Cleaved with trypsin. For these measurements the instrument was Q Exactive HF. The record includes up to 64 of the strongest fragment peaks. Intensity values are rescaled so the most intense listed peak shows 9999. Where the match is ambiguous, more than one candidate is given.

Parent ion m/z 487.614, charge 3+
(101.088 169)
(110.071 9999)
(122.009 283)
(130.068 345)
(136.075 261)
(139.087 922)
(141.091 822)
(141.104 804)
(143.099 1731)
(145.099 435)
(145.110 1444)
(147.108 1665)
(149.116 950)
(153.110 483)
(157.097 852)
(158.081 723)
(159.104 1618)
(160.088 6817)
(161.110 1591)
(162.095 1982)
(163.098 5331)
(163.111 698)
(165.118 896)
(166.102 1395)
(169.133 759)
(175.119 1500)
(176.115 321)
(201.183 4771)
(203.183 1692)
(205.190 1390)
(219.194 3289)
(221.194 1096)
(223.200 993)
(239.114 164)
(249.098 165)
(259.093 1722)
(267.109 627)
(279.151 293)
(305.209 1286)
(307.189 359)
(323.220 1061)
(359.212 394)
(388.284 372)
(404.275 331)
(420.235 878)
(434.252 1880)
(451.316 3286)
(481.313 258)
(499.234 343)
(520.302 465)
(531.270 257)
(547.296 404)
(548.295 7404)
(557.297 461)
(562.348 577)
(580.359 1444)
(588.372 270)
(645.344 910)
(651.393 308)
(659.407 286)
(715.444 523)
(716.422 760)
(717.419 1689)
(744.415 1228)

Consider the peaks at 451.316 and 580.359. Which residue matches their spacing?
The spacing comes out at 129.043. That corresponds to glutamate (E), residue mass 129.043.

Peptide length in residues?
It contains 7 residues.

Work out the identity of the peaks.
{"Imm-H": 110.071, "cleaved tag": 305.209, "y3++": 359.212, "b1+": 434.252, "y1+": 451.316, "a2+": 520.302, "b2-NH3+": 531.270, "b2+": 548.295, "y2-H2O+": 562.348, "y2+": 580.359, "b3+": 645.344, "a4+": 716.422, "y3+": 717.419, "b4+": 744.415}

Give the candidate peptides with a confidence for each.
(+304.21)-ENPVHEK(+304.21) (0.99)

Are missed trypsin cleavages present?
Count: 0.